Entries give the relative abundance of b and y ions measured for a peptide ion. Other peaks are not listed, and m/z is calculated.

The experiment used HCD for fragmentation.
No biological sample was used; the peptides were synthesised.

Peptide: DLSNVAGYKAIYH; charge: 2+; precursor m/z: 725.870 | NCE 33
156.077 [999] y1+
229.118 [140] b2+
316.150 [40] b3+
319.140 [150] y2+
430.193 [50] b4+
432.224 [20] y3+
461.743 [20] y8++
503.261 [40] y4+
511.277 [20] y9++
529.262 [60] b5+
568.298 [20] y10++
600.299 [10] b6+
611.814 [30] y11++
631.356 [20] y5+
668.356 [20] y12++
794.420 [10] y6+
851.441 [70] y7+
922.478 [90] y8+
1019.516 [20] b10+
1021.547 [10] y9+
1132.600 [10] b11+
1135.589 [20] y10+

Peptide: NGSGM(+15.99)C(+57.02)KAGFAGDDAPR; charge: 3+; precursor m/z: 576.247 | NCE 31
172.072 [200] b2+
175.119 [120] y1+
259.104 [50] b3+
272.172 [130] y2+
287.135 [20] y5++
315.646 [20] y6++
316.125 [10] b4+
343.209 [380] y3+
351.164 [80] y7++
424.698 [40] y8++
458.236 [360] y4+
552.775 [50] y11++
573.263 [170] y5+
630.284 [999] y6+
632.791 [160] y12++
701.321 [589] y7+
706.308 [110] y13++
734.819 [380] y14++
751.286 [20] b7+
778.335 [240] y15++
806.846 [140] y16++
848.390 [100] y8+
879.345 [50] b9+
905.411 [240] y9+
976.448 [180] y10+
1104.543 [30] y11+

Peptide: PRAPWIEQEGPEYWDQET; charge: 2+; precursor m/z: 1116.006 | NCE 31
120.066 [127] y1+
249.108 [91] y2+
254.161 [545] b2+
325.198 [327] b3+
377.167 [272] y3+
492.194 [109] y4+
608.330 [363] b5+
678.273 [200] y5+
695.841 [345] b12++
721.414 [726] b6+
777.373 [236] b13++
841.336 [54] y6+
850.457 [654] b7+
927.926 [418] b15++
978.516 [345] b8+
991.955 [218] b16++
1056.477 [272] b17++
1067.432 [127] y8+
1107.558 [999] b9+
1124.453 [145] y9+
1164.580 [454] b10+
1390.675 [527] b12+
1553.738 [327] b13+
1739.818 [91] b14+

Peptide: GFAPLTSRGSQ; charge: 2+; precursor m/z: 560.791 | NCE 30
147.076 [140] y1+
205.097 [340] b2+
276.134 [110] b3+
373.187 [20] b4+
423.227 [999] y8++
447.231 [10] y4+
458.746 [170] y9++
486.271 [10] b5+
534.263 [100] y5+
635.311 [340] y6+
748.395 [170] y7+
845.448 [559] y8+
916.485 [80] y9+
974.505 [10] b10+

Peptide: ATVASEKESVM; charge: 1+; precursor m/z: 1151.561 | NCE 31
272.160 [240] b3+
343.198 [330] b4+
430.230 [100] b5+
559.272 [230] b6+
593.296 [559] y5+
687.367 [210] b7+
722.339 [110] y6+
809.371 [150] y7+
816.410 [999] b8+
903.442 [629] b9+
1002.510 [360] b10+

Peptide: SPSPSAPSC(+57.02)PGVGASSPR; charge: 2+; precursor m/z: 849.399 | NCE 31
175.119 [10] y1+
185.092 [150] b2+
272.124 [80] b3+
272.172 [20] y2+
359.204 [20] y3+
369.177 [20] b4+
446.236 [20] y4+
456.209 [30] b5+
494.237 [20] y10++
527.246 [90] b6+
574.294 [90] y6+
586.280 [170] y12++
621.798 [80] y13++
673.363 [20] y7+
713.841 [280] y15++
730.384 [20] y8+
757.357 [30] y16++
805.883 [30] y17++
827.437 [310] y9+
871.361 [20] b9+
987.468 [70] y10+
1074.500 [60] y11+
1171.552 [999] y12+
1242.590 [110] y13+
1329.622 [90] y14+
1426.674 [140] y15+
1513.706 [100] y16+

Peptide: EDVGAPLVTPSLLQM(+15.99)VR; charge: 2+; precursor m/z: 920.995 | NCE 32
175.119 [100] y1+
245.077 [280] b2+
274.187 [30] y2+
344.145 [50] b3+
401.167 [130] b4+
421.223 [40] y3+
472.204 [270] b5+
480.271 [100] y8++
530.795 [40] y9++
549.281 [80] y4+
569.257 [30] b6+
662.365 [90] y5+
682.341 [80] b7+
685.397 [220] y12++
720.916 [20] y13++
775.449 [40] y6+
781.409 [50] b8+
862.482 [40] y7+
882.457 [20] b9+
959.534 [999] y8+
1060.582 [729] y9+
1159.650 [320] y10+
1272.734 [90] y11+
1369.787 [729] y12+
1497.846 [40] y14+

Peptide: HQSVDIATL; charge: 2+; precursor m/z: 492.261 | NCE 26
132.102 [300] y1+
233.150 [639] y2+
266.125 [120] b2+
304.187 [30] y3+
340.672 [50] b6++
376.190 [170] b7++
426.714 [150] b8++
452.225 [40] b4+
567.252 [370] b5+
680.336 [629] b6+
751.373 [999] b7+
852.421 [260] b8+

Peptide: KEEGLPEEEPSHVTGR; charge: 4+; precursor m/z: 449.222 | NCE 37
175.119 [220] y1+
232.140 [140] y2+
251.805 [20] y7+++
258.145 [260] b2+
285.161 [519] y5++
328.677 [200] y6++
333.188 [739] y3+
377.204 [579] y7++
387.187 [90] b3+
413.198 [110] y11+++
432.257 [839] y4+
441.725 [20] y8++
444.209 [370] b4+
506.246 [60] y9++
557.293 [619] b5+
569.315 [350] y5+
570.768 [60] y10++
619.294 [40] y11++
656.347 [380] y6+
753.400 [999] y7+
783.388 [40] b7+
882.443 [120] y8+
912.431 [20] b8+
1011.485 [110] y9+
1140.528 [60] y10+

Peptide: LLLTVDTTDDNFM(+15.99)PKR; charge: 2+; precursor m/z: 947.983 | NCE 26
175.119 [190] y1+
227.175 [609] b2+
340.259 [270] b3+
400.267 [579] y3+
441.307 [290] b4+
540.376 [130] b5+
547.302 [150] y4+
620.785 [50] y10++
655.403 [170] b6+
678.298 [120] y11++
694.370 [50] y5+
727.833 [190] y12++
778.357 [749] y13++
808.413 [280] y6+
834.898 [999] y14++
891.441 [230] y15++
923.440 [380] y7+
972.525 [80] b9+
1038.467 [190] y8+
1087.552 [60] b10+
1139.515 [300] y9+
1240.563 [380] y10+
1355.590 [799] y11+
1454.658 [250] y12+
1555.706 [190] y13+

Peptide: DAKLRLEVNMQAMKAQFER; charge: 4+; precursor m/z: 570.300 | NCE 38
175.119 [400] y1+
187.071 [80] b2+
226.119 [20] y3++
260.145 [70] y6+++
292.679 [50] b5++
304.162 [60] y2+
389.714 [160] y6++
413.743 [80] b7++
428.250 [40] b4+
451.230 [200] y3+
455.234 [60] y7++
463.277 [60] b8++
490.753 [90] y8++
520.298 [200] b9++
554.782 [70] y9++
579.289 [290] y4+
584.352 [30] b5+
585.819 [100] b10++
620.302 [90] y10++
649.848 [90] b11++
650.326 [999] y5+
655.345 [150] y16+++
677.324 [100] y11++
685.366 [50] b12++
697.436 [30] b6+
698.043 [110] y17+++
778.421 [410] y6+
826.478 [100] b7+
909.461 [190] y7+
925.547 [60] b8+
980.498 [210] y8+
982.514 [30] y16++
1039.589 [90] b9+
1108.557 [40] y9+
1170.630 [30] b10+

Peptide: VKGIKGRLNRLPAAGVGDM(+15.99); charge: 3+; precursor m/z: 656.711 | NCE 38
166.053 [999] y1+
228.171 [130] b2+
281.080 [260] y2+
285.192 [50] b3+
338.102 [150] y3+
398.276 [20] b4+
437.170 [30] y4+
494.192 [20] y5+
561.865 [90] b10++
565.229 [10] y6+
702.452 [70] b13++
721.880 [20] y14++
733.319 [20] y8+
737.970 [40] b14++
766.481 [380] b15++
785.928 [40] y15++
816.015 [110] b16++
842.470 [20] y16++
844.526 [190] b17++
870.981 [290] y17++
902.039 [470] b18++
935.028 [30] y18++

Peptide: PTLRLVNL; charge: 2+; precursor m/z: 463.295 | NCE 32
132.102 [210] y1+
199.108 [150] b2+
234.650 [80] b4++
246.145 [160] y2+
291.192 [140] b5++
340.726 [160] b6++
397.748 [190] b7++
468.293 [170] b4+
581.377 [240] b5+
614.398 [140] y5+
680.445 [440] b6+
727.482 [519] y6+
794.488 [390] b7+
828.530 [999] y7+